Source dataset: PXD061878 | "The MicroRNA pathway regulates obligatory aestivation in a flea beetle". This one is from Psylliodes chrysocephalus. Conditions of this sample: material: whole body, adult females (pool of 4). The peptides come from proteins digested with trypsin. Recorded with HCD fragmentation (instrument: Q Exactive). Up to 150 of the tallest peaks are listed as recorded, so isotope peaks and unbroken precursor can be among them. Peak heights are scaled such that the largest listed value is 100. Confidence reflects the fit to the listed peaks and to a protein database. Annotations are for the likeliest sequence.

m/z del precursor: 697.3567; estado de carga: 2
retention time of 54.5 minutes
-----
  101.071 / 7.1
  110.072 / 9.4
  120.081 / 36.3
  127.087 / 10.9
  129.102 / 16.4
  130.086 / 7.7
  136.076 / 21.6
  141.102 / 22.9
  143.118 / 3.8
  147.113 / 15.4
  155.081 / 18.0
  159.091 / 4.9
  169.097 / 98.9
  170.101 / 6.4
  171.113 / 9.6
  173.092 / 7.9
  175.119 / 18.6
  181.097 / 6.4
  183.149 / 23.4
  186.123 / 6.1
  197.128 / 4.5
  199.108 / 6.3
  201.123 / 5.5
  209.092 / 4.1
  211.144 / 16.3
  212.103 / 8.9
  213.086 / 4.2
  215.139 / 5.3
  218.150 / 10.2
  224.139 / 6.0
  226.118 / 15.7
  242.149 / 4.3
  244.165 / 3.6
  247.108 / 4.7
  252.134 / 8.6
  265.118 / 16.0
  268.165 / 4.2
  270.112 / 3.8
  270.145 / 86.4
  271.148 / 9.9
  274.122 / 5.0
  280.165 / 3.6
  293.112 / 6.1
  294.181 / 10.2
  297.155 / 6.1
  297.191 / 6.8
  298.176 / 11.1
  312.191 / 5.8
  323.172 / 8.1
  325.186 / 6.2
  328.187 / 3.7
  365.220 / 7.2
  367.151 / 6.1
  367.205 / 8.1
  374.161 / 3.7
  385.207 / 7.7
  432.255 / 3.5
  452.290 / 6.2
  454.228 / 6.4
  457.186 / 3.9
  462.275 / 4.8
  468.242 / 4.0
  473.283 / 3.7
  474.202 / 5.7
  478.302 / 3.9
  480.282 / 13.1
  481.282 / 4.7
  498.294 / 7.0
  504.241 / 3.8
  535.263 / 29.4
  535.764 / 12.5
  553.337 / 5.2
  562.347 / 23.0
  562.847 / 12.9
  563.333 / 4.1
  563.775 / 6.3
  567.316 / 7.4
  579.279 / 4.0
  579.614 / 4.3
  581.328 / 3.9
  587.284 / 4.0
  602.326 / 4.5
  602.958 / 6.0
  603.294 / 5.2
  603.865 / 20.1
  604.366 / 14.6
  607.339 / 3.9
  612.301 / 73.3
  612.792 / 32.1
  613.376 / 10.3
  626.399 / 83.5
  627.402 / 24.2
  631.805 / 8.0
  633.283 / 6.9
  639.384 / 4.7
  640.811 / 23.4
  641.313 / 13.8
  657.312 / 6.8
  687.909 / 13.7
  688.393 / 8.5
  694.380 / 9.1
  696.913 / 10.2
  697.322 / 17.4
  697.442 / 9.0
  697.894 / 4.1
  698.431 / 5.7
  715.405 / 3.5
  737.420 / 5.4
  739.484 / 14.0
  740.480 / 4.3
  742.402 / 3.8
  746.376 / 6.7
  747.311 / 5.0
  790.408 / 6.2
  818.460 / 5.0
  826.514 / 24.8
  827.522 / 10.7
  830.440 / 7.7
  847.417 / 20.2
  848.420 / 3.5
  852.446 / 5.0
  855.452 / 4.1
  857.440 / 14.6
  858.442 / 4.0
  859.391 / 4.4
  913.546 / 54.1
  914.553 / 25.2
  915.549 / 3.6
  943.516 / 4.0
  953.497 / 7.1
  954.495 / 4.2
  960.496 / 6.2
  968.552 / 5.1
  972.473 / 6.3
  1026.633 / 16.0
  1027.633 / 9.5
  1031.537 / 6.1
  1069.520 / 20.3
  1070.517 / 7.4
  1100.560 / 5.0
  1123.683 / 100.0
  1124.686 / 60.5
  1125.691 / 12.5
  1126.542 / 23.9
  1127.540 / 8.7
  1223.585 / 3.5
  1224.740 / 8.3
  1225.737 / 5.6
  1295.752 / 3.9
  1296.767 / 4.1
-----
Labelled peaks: 120.081 is imm F, 129.102 is y1-H2O+, 130.086 is y1-NH3+, 136.076 is imm Y, 143.118 is a2+, 147.113 is y1+, 171.113 is b2+, 201.123 is y2-NH3+, 212.103 is GPG internal, 218.150 is y2+, 252.134 is PGP internal, 268.165 is b3+, 297.191 is a4+, 325.186 is b4+, 365.220 is y3+, 478.302 is y4+, 535.263 is y9++, 535.764 is y9++ M+1, 563.775 is y10++, 603.294 is y11-H2O++, 607.339 is y5+, 612.301 is y11++, 631.805 is y12-H2O++, 640.811 is y12++, 641.313 is y12++ M+1, 694.380 is y6+, 857.440 is y7+, 858.442 is y7+ M+1, 972.473 is y8+, 1069.520 is y9+, 1070.517 is y9+ M+1, 1126.542 is y10+, 1127.540 is y10+ M+1, 1223.585 is y11+
Peptide call: LGPGPDYSELFAK
Confidence: 99%
Other possibilities: nothing close
Mods: none; Chemical formula: C65H96N14O20; Calculated mass: 1392.6925 Da; Precursor mass error: +4.5 ppm; Backbone bonds with an ion: 12 of 12; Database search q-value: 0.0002; From protein: Glutamate receptor ionotropic, kainate 2 (PSYICH_LOCUS4845, A0A9P0G6A4); Taxon: Psylliodes chrysocephalus; Stretches of unproven order: none
Probably mixed in: IKENGDVVYQLDLENALR/3 at m/z 697.04, with 175.119 is y1+, 473.283 is y4+, 602.326 is y5+, 715.405 is y6+, 830.440 is y7+, 855.452 is b8+, 943.516 is y8+